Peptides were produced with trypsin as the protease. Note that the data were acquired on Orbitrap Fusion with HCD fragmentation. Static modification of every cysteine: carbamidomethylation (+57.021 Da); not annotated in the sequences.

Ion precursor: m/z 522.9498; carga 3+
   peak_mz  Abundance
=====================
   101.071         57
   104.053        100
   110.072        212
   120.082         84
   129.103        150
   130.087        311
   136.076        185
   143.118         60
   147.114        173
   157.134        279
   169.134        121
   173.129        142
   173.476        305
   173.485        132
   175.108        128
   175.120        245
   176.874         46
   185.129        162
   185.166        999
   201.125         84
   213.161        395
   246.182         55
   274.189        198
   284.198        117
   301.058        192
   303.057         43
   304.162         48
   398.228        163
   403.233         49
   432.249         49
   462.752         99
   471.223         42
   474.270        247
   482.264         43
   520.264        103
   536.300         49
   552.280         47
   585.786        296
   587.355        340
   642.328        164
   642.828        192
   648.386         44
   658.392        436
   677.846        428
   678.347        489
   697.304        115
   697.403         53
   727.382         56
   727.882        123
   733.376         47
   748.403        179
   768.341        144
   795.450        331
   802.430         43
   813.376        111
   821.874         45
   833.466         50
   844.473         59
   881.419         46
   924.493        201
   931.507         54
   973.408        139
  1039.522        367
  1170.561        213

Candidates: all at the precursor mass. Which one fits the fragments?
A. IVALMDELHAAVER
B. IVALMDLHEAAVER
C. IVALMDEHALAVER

Best fit: C
The matched b and y ions number 17 for A, 15 for B and 19 for C.

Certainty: very strong, 99%
What each peak is:
185.17 a2
678.35 y12++ isotope
658.39 y6
677.85 y12++
213.16 b2
1039.52 y9
587.36 y5
795.45 y7
585.79 y10++
157.13 AL-CO internal
474.27 y4
175.12 y1
1170.56 y10
110.07 imm. H
924.49 y8
642.83 y11++ isotope
642.33 y11++
398.23 y7++
185.13 AL internal
284.20 b3
520.26 y9++
104.05 imm. M
462.75 y8++
727.38 y13++
403.23 y3
304.16 y2